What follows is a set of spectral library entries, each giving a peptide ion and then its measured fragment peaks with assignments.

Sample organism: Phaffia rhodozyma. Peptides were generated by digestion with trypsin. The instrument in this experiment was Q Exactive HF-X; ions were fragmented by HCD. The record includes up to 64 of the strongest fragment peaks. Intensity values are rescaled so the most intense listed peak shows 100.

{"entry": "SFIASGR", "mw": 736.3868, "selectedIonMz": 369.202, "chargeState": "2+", "peakList": [[110.0714, 7], [112.0871, 2, "immonium R-NH3"], [113.0711, 3], [115.0869, 2], [120.0808, 16, "immonium F"], [129.1023, 10], [130.0863, 7], [131.0814, 5, "internal-AS-CO"], [136.0756, 3], [144.0808, 2], [147.1127, 10], [149.0448, 11], [157.1335, 3, "internal-IA-CO"], [158.0923, 7, "y1-NH3"], [159.0761, 3, "internal-AS"], [162.0914, 6], [166.0611, 7], [167.0553, 37], [168.0545, 4], [175.1188, 13, "y1"], [183.1491, 17], [185.1285, 3, "internal-IA"], [185.1646, 3], [187.1439, 2], [207.1012, 2], [207.1126, 100, "a2"], [209.1397, 3], [215.1137, 4, "y2-NH3"], [217.4898, 3], [220.1078, 6], [221.1282, 2], [225.0427, 2], [232.1402, 3, "y2"], [233.1646, 4], [235.1075, 26, "b2"], [237.1343, 12], [242.1499, 4], [251.1497, 3], [256.1288, 9], [260.1965, 2], [281.0511, 2], [299.0613, 27], [302.1458, 5, "y3-NH3"], [319.1719, 14, "y3"], [319.7024, 17], [326.0811, 3], [327.0776, 8], [341.2190, 4], [348.1907, 2, "b3"], [350.2180, 2], [352.0604, 4], [373.1828, 2, "y4-NH3"], [379.2088, 3], [388.2544, 4], [390.2089, 62, "y4"], [450.2823, 2], [466.2434, 2], [478.2766, 3], [485.2838, 2, "y5-H2O"], [492.2930, 2], [501.3388, 10], [503.2932, 70, "y5"], [579.3409, 2], [638.3992, 2]]}
Confidence in the match: near certain

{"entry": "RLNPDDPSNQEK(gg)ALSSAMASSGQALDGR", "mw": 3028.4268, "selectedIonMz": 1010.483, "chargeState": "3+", "peakList": [[144.4346, 14], [144.5551, 13], [160.1996, 13], [175.1185, 15, "y1"], [178.2999, 12], [178.3353, 11], [185.1288, 11, "internal-AL"], [199.9631, 12], [225.6875, 11], [225.7380, 12], [225.7780, 13], [225.9217, 11], [232.1400, 44, "y2"], [256.8243, 14], [256.8870, 12], [256.9976, 12], [284.1963, 15], [302.3024, 12], [384.2347, 52, "b3"], [401.4617, 13], [460.2502, 13, "y4"], [478.5394, 11], [488.2459, 12], [577.3353, 12], [578.9230, 15], [596.3148, 18, "b5"], [711.3411, 100, "b6"], [712.7291, 12], [716.3669, 14, "y7"], [759.8611, 14], [792.3679, 13], [803.3961, 17, "y8"], [890.4345, 46, "y9"], [901.7523, 12], [961.4681, 41, "y10"], [969.9626, 11], [1091.5200, 19], [1092.5111, 45, "y11"], [1137.5194, 14, "b10"], [1163.5510, 28, "y12"], [1177.6779, 13], [1178.2667, 11], [1181.0776, 12], [1182.1948, 11], [1250.5834, 29, "y13"], [1266.5743, 29, "b11"], [1283.5846, 16], [1337.6112, 41, "y14"], [1362.6350, 15], [1450.6860, 20, "y15"], [1521.7217, 12, "y16"], [1566.7195, 14], [1602.5352, 12], [1603.2687, 11], [1604.2396, 13], [1605.9786, 11], [1607.7251, 11], [1608.7252, 16], [1637.7606, 12], [2308.0803, 16], [2311.0491, 11], [2312.7468, 12], [2315.7556, 14], [2317.1262, 12]]}
Confidence in the match: near certain

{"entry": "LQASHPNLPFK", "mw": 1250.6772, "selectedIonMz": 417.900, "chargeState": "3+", "peakList": [[110.0715, 47, "immonium H"], [120.0808, 40, "immonium F"], [129.1024, 46, "y1-H2O"], [130.0652, 8], [130.0863, 24, "y1-NH3"], [131.0817, 8], [131.1178, 35], [132.1019, 14], [136.0757, 19], [143.1177, 8], [147.1126, 43, "y1"], [157.1334, 13], [159.0764, 17], [159.0915, 15], [171.1491, 77], [175.1189, 37], [187.1441, 19], [199.1440, 24], [201.1231, 10], [207.1126, 9], [212.1027, 13], [217.0197, 11], [217.1333, 11], [219.1337, 11], [221.1283, 15], [225.0980, 13], [225.1233, 12, "b2-NH3"], [242.1499, 14, "b2"], [244.1654, 9], [245.1285, 10], [260.1138, 9], [270.1920, 9], [278.1240, 9, "internal-ASH-H2O"], [278.1527, 9], [285.1549, 11], [288.2021, 19], [294.1812, 13, "y2"], [296.1346, 11, "internal-ASH"], [325.1867, 10, "internal-PNL"], [345.9767, 10], [346.9738, 13], [347.9732, 37], [379.1714, 17], [383.1009, 34], [387.0672, 9], [391.2333, 52, "y3"], [407.1663, 14], [426.7396, 24, "y7++"], [470.2551, 10, "y8++"], [504.3155, 9, "y4"], [505.7749, 21, "y9++"], [520.2880, 100], [560.7980, 19, "y10-H2O++"], [561.2914, 46, "y10-NH3++"], [586.2971, 16], [618.3604, 9, "y5"], [620.3093, 14], [635.3151, 34], [675.3826, 8], [703.3547, 9], [715.4138, 72, "y6"], [731.3442, 10, "b7-NH3"], [732.4086, 10], [1181.8578, 8]]}
Confidence in the match: near certain

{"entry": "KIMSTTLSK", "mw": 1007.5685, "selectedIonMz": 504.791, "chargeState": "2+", "peakList": [[110.0715, 8], [120.0809, 13], [129.1022, 83, "y1-H2O"], [130.0863, 10, "y1-NH3"], [136.0757, 11], [143.1178, 7], [147.1126, 25, "y1"], [149.0447, 19], [159.1127, 35], [167.0553, 64], [168.0542, 8], [169.0521, 12], [171.0764, 5], [175.1189, 13], [187.1075, 9], [187.1440, 100], [197.1646, 15], [201.0330, 5], [215.1388, 16], [218.0588, 6], [218.1497, 6], [221.1283, 6], [225.1594, 6, "b2-NH3"], [234.1447, 17, "y2"], [239.0947, 14], [241.0908, 6], [242.1862, 6, "b2"], [245.1301, 6], [258.1447, 6], [260.1238, 9], [260.1965, 6], [276.1552, 5], [281.0508, 8], [283.0453, 5], [299.0614, 82], [301.0582, 67], [344.9756, 14], [345.9760, 15], [346.9729, 23], [347.2281, 5, "y3"], [359.0280, 12], [361.0251, 17], [378.7158, 5], [400.9840, 6], [411.2204, 12], [415.0352, 10], [416.0365, 16], [417.0338, 41], [418.9945, 43], [423.2239, 8, "b8-NH3++"], [496.2783, 12, "precursor-NH3++"], [636.3546, 16, "y6"], [665.3598, 4], [674.3625, 7], [677.3453, 5], [767.3958, 56, "y7"], [776.3887, 7], [792.4463, 15], [793.3931, 22], [794.4019, 40], [820.4306, 7], [821.4336, 26], [861.3777, 6], [880.4808, 28, "y8"]]}
Confidence in the match: near certain

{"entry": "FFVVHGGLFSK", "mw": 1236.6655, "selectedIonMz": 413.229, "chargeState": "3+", "peakList": [[110.0715, 11, "immonium H"], [120.0809, 100, "immonium F"], [129.1023, 12, "y1-H2O"], [130.0863, 8, "y1-NH3"], [147.1128, 16, "y1"], [171.1492, 6], [183.1492, 13], [197.1033, 3], [198.6395, 4], [199.1413, 5], [211.1440, 34], [214.1299, 6], [216.1345, 2, "y2-H2O"], [219.1492, 12], [221.1285, 5], [221.1500, 3], [226.1184, 4], [234.1448, 7, "y2"], [237.1344, 4], [246.1811, 10], [247.1439, 9], [262.6688, 3], [263.1706, 4], [267.1490, 16, "a2"], [276.6661, 5], [277.1676, 7], [285.2046, 8], [285.7062, 12], [295.1436, 3, "b2"], [299.2188, 3], [311.1989, 3], [311.6995, 4], [324.2279, 20], [327.2137, 17], [336.2029, 3, "internal-VVH"], [359.2652, 7], [365.1924, 3, "internal-HGGL"], [373.2029, 29, "y7++"], [375.2251, 3], [381.2131, 3, "y3"], [395.3007, 3], [422.7366, 8, "y8++"], [423.2961, 4], [424.3000, 4], [441.2929, 15], [472.2722, 4, "y9++"], [472.3496, 3], [473.3524, 4], [512.2614, 3], [524.3303, 10], [525.3333, 11], [545.8052, 4, "y10++"], [551.3198, 3, "y5"], [552.3252, 33], [553.3279, 45], [569.4019, 19], [570.4048, 28], [608.3400, 17, "y6"], [637.4140, 6], [638.4166, 9], [666.4127, 4], [683.4874, 3], [745.3987, 13, "y7"], [844.4667, 6, "y8"]]}
Confidence in the match: near certain